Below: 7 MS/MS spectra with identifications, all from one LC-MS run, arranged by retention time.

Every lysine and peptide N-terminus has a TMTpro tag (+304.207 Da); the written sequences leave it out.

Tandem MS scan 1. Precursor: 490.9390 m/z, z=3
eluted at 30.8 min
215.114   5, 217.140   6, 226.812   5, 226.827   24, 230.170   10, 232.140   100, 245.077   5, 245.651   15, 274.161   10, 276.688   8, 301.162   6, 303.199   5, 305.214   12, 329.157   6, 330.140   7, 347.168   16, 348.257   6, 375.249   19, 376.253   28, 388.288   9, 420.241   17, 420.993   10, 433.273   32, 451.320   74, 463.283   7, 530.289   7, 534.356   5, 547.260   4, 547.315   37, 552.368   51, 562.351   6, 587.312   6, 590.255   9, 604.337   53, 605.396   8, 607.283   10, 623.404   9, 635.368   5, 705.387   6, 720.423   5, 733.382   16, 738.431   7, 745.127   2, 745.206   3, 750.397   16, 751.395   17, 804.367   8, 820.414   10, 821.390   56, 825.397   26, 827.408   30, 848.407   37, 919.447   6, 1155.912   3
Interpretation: QGGGEDATK, very high
Fragment assignments:
215.114   5 [n/a], 217.140   6 [n/a], 226.812   5 [n/a], 226.827   24 [n/a], 230.170   10 [n/a], 232.140   100 [n/a], 245.077   5 [internal ED], 245.651   15 [n/a], 274.161   10 [n/a], 276.688   8 [y2++], 301.162   6 [n/a], 303.199   5 [y3-H2O++], 305.214   12 [whole tag], 329.157   6 [n/a], 330.140   7 [n/a], 347.168   16 [n/a], 348.257   6 [n/a], 375.249   19 [n/a], 376.253   28 [n/a], 388.288   9 [n/a], 420.241   17 [n/a], 420.993   10 [n/a], 433.273   32 [b1+], 451.320   74 [y1+], 463.283   7 [n/a], 530.289   7 [b3-NH3+], 534.356   5 [y2-H2O+], 547.260   4 [n/a], 547.315   37 [b3+], 552.368   51 [y2+], 562.351   6 [n/a], 587.312   6 [b4-NH3+], 590.255   9 [n/a], 604.337   53 [b4+], 605.396   8 [y3-H2O+], 607.283   10 [n/a], 623.404   9 [y3+], 635.368   5 [n/a], 705.387   6 [a5+], 720.423   5 [y4-H2O+], 733.382   16 [b5+], 738.431   7 [y4+], 745.127   2 [n/a], 745.206   3 [n/a], 750.397   16 [n/a], 751.395   17 [n/a], 804.367   8 [n/a], 820.414   10 [a6+], 821.390   56 [n/a], 825.397   26 [n/a], 827.408   30 [n/a], 848.407   37 [b6+], 919.447   6 [b7+], 1155.912   3 [n/a]

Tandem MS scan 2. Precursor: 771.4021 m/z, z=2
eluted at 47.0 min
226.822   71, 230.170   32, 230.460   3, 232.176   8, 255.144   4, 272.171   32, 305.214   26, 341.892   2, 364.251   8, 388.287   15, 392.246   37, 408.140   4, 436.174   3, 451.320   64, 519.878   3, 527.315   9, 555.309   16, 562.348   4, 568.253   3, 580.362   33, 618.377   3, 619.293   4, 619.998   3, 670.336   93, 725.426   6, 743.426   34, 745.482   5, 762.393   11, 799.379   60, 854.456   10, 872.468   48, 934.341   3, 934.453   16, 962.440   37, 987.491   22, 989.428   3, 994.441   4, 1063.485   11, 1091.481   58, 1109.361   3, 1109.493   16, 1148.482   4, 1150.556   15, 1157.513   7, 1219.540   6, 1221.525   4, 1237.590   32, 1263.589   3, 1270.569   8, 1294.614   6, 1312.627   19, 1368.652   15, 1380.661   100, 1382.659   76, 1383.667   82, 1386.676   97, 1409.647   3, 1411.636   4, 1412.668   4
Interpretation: SYDEYEK, very high
Fragment assignments:
226.822   71 [n/a], 230.170   32 [n/a], 230.460   3 [n/a], 232.176   8 [n/a], 255.144   4 [n/a], 272.171   32 [n/a], 305.214   26 [whole tag], 341.892   2 [n/a], 364.251   8 [a1+], 388.287   15 [n/a], 392.246   37 [b1+], 408.140   4 [internal YDE], 436.174   3 [n/a], 451.320   64 [y1+], 519.878   3 [n/a], 527.315   9 [a2+], 555.309   16 [b2+], 562.348   4 [y2-H2O+], 568.253   3 [n/a], 580.362   33 [y2+], 618.377   3 [n/a], 619.293   4 [n/a], 619.998   3 [n/a], 670.336   93 [b3+], 725.426   6 [n/a], 743.426   34 [y3+], 745.482   5 [n/a], 762.393   11 [parent-H2O++], 799.379   60 [b4+], 854.456   10 [y4-H2O+], 872.468   48 [y4+], 934.341   3 [n/a], 934.453   16 [a5+], 962.440   37 [b5+], 987.491   22 [y5+], 989.428   3 [n/a], 994.441   4 [n/a], 1063.485   11 [a6+], 1091.481   58 [b6+], 1109.361   3 [n/a], 1109.493   16 [n/a], 1148.482   4 [n/a], 1150.556   15 [y6+], 1157.513   7 [n/a], 1219.540   6 [n/a], 1221.525   4 [n/a], 1237.590   32 [n/a], 1263.589   3 [n/a], 1270.569   8 [n/a], 1294.614   6 [n/a], 1312.627   19 [n/a], 1368.652   15 [n/a], 1380.661   100 [n/a], 1382.659   76 [n/a], 1383.667   82 [n/a], 1386.676   97 [n/a], 1409.647   3 [n/a], 1411.636   4 [n/a], 1412.668   4 [n/a]

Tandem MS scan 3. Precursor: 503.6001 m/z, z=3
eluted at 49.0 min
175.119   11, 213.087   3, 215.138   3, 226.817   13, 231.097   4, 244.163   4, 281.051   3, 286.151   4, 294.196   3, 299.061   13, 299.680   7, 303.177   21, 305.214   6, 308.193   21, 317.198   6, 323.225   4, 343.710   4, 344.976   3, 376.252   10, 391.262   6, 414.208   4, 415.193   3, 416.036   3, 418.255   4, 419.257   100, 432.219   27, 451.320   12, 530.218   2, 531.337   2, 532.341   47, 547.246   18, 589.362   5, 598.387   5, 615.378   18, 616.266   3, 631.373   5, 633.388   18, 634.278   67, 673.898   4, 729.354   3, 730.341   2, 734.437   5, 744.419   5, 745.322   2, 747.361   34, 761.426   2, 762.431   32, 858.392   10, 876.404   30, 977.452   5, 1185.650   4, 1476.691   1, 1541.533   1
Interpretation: NITELSDEQR, very high
Fragment assignments:
175.119   11 [y1+], 213.087   3 [internal TE-H2O], 215.138   3 [internal IT], 226.817   13 [n/a], 231.097   4 [internal TE], 244.163   4 [n/a], 281.051   3 [n/a], 286.151   4 [y2-NH3+], 294.196   3 [n/a], 299.061   13 [n/a], 299.680   7 [n/a], 303.177   21 [y2+], 305.214   6 [whole tag], 308.193   21 [n/a], 317.198   6 [n/a], 323.225   4 [n/a], 343.710   4 [n/a], 344.976   3 [n/a], 376.252   10 [n/a], 391.262   6 [a1+], 414.208   4 [y3-H2O+], 415.193   3 [y3-NH3+], 416.036   3 [n/a], 418.255   4 [n/a], 419.257   100 [b1+], 432.219   27 [y3+], 451.320   12 [n/a], 530.218   2 [y4-NH3+], 531.337   2 [n/a], 532.341   47 [b2+], 547.246   18 [y4+], 589.362   5 [n/a], 598.387   5 [n/a], 615.378   18 [b3-H2O+], 616.266   3 [y5-H2O+], 631.373   5 [n/a], 633.388   18 [b3+], 634.278   67 [y5+], 673.898   4 [n/a], 729.354   3 [y6-H2O+], 730.341   2 [y6-NH3+], 734.437   5 [a4+], 744.419   5 [b4-H2O+], 745.322   2 [n/a], 747.361   34 [y6+], 761.426   2 [n/a], 762.431   32 [b4+], 858.392   10 [y7-H2O+], 876.404   30 [y7+], 977.452   5 [y8+], 1185.650   4 [n/a], 1476.691   1 [n/a], 1541.533   1 [n/a]

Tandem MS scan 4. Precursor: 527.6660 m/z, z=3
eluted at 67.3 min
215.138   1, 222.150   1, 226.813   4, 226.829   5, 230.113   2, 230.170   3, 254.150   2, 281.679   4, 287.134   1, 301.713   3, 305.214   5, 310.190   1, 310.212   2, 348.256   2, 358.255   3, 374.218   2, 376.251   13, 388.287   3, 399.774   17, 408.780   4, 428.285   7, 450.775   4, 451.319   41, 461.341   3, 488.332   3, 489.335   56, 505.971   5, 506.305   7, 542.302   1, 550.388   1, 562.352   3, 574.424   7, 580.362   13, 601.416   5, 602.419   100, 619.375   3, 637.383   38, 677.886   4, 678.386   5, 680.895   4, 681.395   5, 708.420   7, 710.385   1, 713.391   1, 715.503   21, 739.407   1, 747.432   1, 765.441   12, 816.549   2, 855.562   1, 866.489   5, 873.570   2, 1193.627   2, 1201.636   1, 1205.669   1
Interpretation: ALIITGAGEK, very high
Fragment assignments:
215.138   1 [internal IT], 222.150   1 [n/a], 226.813   4 [n/a], 226.829   5 [n/a], 230.113   2 [internal TGA], 230.170   3 [n/a], 254.150   2 [n/a], 281.679   4 [y2-H2O++], 287.134   1 [internal TGAG], 301.713   3 [n/a], 305.214   5 [whole tag], 310.190   1 [y3-H2O++], 310.212   2 [n/a], 348.256   2 [a1+], 358.255   3 [n/a], 374.218   2 [y5-H2O++], 376.251   13 [b1+], 388.287   3 [n/a], 399.774   17 [n/a], 408.780   4 [n/a], 428.285   7 [n/a], 450.775   4 [n/a], 451.319   41 [y1+], 461.341   3 [a2+], 488.332   3 [n/a], 489.335   56 [b2+], 505.971   5 [n/a], 506.305   7 [n/a], 542.302   1 [n/a], 550.388   1 [n/a], 562.352   3 [y2-H2O+], 574.424   7 [a3+], 580.362   13 [y2+], 601.416   5 [n/a], 602.419   100 [b3+], 619.375   3 [y3-H2O+], 637.383   38 [y3+], 677.886   4 [n/a], 678.386   5 [n/a], 680.895   4 [n/a], 681.395   5 [n/a], 708.420   7 [y4+], 710.385   1 [n/a], 713.391   1 [n/a], 715.503   21 [b4+], 739.407   1 [n/a], 747.432   1 [y5-H2O+], 765.441   12 [y5+], 816.549   2 [b5+], 855.562   1 [b6-H2O+], 866.489   5 [y6+], 873.570   2 [b6+], 1193.627   2 [n/a], 1201.636   1 [n/a], 1205.669   1 [n/a]

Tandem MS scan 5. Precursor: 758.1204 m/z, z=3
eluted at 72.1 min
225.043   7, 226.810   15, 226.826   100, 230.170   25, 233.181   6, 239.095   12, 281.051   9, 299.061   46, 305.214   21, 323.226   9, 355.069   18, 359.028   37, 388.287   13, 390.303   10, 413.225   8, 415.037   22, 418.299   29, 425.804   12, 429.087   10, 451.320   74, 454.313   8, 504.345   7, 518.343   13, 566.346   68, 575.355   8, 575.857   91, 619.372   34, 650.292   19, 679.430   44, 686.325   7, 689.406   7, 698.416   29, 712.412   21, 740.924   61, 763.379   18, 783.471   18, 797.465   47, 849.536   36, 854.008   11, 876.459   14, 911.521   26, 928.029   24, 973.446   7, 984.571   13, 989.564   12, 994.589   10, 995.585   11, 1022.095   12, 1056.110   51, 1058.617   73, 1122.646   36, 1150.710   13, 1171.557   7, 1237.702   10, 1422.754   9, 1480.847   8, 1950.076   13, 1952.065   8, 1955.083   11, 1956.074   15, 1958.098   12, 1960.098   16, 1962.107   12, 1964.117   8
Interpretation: IKGQDSWGLIDK, very high
Fragment assignments:
225.043   7 [n/a], 226.810   15 [n/a], 226.826   100 [n/a], 230.170   25 [n/a], 233.181   6 [n/a], 239.095   12 [n/a], 281.051   9 [n/a], 299.061   46 [n/a], 305.214   21 [whole tag], 323.226   9 [n/a], 355.069   18 [n/a], 359.028   37 [n/a], 388.287   13 [n/a], 390.303   10 [a1+], 413.225   8 [n/a], 415.037   22 [n/a], 418.299   29 [b1+], 425.804   12 [b2++], 429.087   10 [n/a], 451.320   74 [y1+], 454.313   8 [b3++], 504.345   7 [n/a], 518.343   13 [b4++], 566.346   68 [y2+], 575.355   8 [n/a], 575.857   91 [b5++], 619.372   34 [b6++], 650.292   19 [n/a], 679.430   44 [y3+], 686.325   7 [n/a], 689.406   7 [n/a], 698.416   29 [n/a], 712.412   21 [b7++], 740.924   61 [b8++], 763.379   18 [n/a], 783.471   18 [n/a], 797.465   47 [b9++], 849.536   36 [y5+], 854.008   11 [b10++], 876.459   14 [n/a], 911.521   26 [b11++], 928.029   24 [y11++], 973.446   7 [n/a], 984.571   13 [n/a], 989.564   12 [n/a], 994.589   10 [n/a], 995.585   11 [n/a], 1022.095   12 [n/a], 1056.110   51 [n/a], 1058.617   73 [n/a], 1122.646   36 [y7+], 1150.710   13 [b5+], 1171.557   7 [n/a], 1237.702   10 [n/a], 1422.754   9 [y10+], 1480.847   8 [b8+], 1950.076   13 [n/a], 1952.065   8 [n/a], 1955.083   11 [n/a], 1956.074   15 [n/a], 1958.098   12 [n/a], 1960.098   16 [n/a], 1962.107   12 [n/a], 1964.117   8 [n/a]

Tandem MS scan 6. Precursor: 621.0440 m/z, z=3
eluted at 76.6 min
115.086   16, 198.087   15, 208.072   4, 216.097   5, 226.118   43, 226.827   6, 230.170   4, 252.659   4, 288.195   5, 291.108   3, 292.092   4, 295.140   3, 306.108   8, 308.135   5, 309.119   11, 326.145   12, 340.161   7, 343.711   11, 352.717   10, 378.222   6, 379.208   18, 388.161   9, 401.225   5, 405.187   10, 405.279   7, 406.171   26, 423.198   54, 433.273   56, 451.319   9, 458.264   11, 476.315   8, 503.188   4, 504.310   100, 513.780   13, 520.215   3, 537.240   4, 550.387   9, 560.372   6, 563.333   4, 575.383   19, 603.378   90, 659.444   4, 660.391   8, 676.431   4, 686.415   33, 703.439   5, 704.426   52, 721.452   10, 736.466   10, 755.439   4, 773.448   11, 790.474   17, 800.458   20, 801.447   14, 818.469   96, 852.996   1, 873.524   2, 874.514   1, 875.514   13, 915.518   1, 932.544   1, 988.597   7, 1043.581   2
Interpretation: AAIVTDIHWVK, high
Fragment assignments:
115.086   16 [n/a], 198.087   15 [n/a], 208.072   4 [n/a], 216.097   5 [n/a], 226.118   43 [n/a], 226.827   6 [n/a], 230.170   4 [n/a], 252.659   4 [n/a], 288.195   5 [n/a], 291.108   3 [n/a], 292.092   4 [n/a], 295.140   3 [n/a], 306.108   8 [n/a], 308.135   5 [n/a], 309.119   11 [n/a], 326.145   12 [n/a], 340.161   7 [n/a], 343.711   11 [n/a], 352.717   10 [n/a], 378.222   6 [n/a], 379.208   18 [n/a], 388.161   9 [n/a], 401.225   5 [n/a], 405.187   10 [n/a], 405.279   7 [n/a], 406.171   26 [n/a], 423.198   54 [n/a], 433.273   56 [n/a], 451.319   9 [y1+], 458.264   11 [n/a], 476.315   8 [n/a], 503.188   4 [n/a], 504.310   100 [n/a], 513.780   13 [n/a], 520.215   3 [n/a], 537.240   4 [n/a], 550.387   9 [y2+], 560.372   6 [b3+], 563.333   4 [b8++], 575.383   19 [n/a], 603.378   90 [n/a], 659.444   4 [b4+], 660.391   8 [n/a], 676.431   4 [n/a], 686.415   33 [n/a], 703.439   5 [n/a], 704.426   52 [n/a], 721.452   10 [n/a], 736.466   10 [y3+], 755.439   4 [n/a], 773.448   11 [n/a], 790.474   17 [n/a], 800.458   20 [n/a], 801.447   14 [n/a], 818.469   96 [n/a], 852.996   1 [n/a], 873.524   2 [y4+], 874.514   1 [n/a], 875.514   13 [b6+], 915.518   1 [n/a], 932.544   1 [n/a], 988.597   7 [b7+], 1043.581   2 [n/a]

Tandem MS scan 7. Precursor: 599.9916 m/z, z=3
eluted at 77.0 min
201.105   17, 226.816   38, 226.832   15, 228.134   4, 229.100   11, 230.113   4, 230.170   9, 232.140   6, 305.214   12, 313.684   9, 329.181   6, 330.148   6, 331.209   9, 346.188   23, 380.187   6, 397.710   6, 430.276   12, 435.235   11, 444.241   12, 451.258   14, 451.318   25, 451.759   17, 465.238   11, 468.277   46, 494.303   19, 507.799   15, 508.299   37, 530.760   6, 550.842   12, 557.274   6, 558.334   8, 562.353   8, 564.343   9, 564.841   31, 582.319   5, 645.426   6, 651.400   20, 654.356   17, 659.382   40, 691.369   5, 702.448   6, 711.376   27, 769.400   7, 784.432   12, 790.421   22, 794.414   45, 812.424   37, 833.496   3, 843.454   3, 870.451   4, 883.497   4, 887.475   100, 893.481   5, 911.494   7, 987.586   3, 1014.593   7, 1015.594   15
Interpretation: YWGTVPMTQVVGR, very high
Fragment assignments:
201.105   17 [internal PM-CO], 226.816   38 [n/a], 226.832   15 [n/a], 228.134   4 [internal QV], 229.100   11 [internal PM], 230.113   4 [internal TQ], 230.170   9 [n/a], 232.140   6 [y2+], 305.214   12 [whole tag], 313.684   9 [n/a], 329.181   6 [internal TQV], 330.148   6 [internal PMT], 331.209   9 [y3+], 346.188   23 [n/a], 380.187   6 [n/a], 397.710   6 [n/a], 430.276   12 [y4+], 435.235   11 [y8-H2O++], 444.241   12 [y8++], 451.258   14 [n/a], 451.318   25 [n/a], 451.759   17 [n/a], 465.238   11 [n/a], 468.277   46 [b1+], 494.303   19 [n/a], 507.799   15 [n/a], 508.299   37 [n/a], 530.760   6 [n/a], 550.842   12 [n/a], 557.274   6 [internal PMTQV], 558.334   8 [y5+], 562.353   8 [n/a], 564.343   9 [n/a], 564.841   31 [n/a], 582.319   5 [n/a], 645.426   6 [n/a], 651.400   20 [n/a], 654.356   17 [b2+], 659.382   40 [y6+], 691.369   5 [n/a], 702.448   6 [n/a], 711.376   27 [b3+], 769.400   7 [n/a], 784.432   12 [a4+], 790.421   22 [y7+], 794.414   45 [b4-H2O+], 812.424   37 [b4+], 833.496   3 [n/a], 843.454   3 [n/a], 870.451   4 [y8-NH3+], 883.497   4 [a5+], 887.475   100 [y8+], 893.481   5 [b5-H2O+], 911.494   7 [b5+], 987.586   3 [n/a], 1014.593   7 [n/a], 1015.594   15 [n/a]

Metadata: The sample comes from Bdellovibrio bacteriovorus HD100. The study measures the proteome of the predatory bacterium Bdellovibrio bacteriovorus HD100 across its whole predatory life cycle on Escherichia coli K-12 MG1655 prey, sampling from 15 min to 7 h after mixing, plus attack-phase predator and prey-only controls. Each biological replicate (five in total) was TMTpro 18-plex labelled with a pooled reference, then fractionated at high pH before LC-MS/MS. The enzyme used for digestion was trypsin. The experiment used Orbitrap Fusion Lumos as its mass spectrometer.